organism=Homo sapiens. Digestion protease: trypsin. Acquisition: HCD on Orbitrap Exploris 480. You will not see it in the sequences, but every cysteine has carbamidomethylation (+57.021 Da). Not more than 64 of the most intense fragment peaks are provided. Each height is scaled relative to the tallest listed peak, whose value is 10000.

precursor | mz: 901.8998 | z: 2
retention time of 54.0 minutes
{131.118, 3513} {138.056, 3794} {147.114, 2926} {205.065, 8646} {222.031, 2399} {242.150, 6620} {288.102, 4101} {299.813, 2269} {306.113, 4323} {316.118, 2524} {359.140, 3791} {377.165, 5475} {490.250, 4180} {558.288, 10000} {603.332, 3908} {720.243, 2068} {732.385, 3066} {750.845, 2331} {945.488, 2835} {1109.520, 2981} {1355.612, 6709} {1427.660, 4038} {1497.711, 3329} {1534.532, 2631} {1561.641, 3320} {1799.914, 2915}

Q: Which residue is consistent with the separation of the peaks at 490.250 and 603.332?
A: It works out to 113.082, which fits leucine or isoleucine (L/I) (residue mass 113.084).

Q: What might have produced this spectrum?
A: M[Oxidation]GTAASCYDVQIIDDK
Confidence: 99%

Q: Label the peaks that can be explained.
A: 147.114 = y1, 205.065 = b2, 242.150 = internal-QI, 288.102 = b3-H2O, 306.113 = b3, 359.140 = b4-H2O, 377.165 = y3, 490.250 = y4, 603.332 = y5, 945.488 = y8, 1355.612 = y11, 1497.711 = y13

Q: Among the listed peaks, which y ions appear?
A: y1, y3, y4, y5, y8, y11 and y13.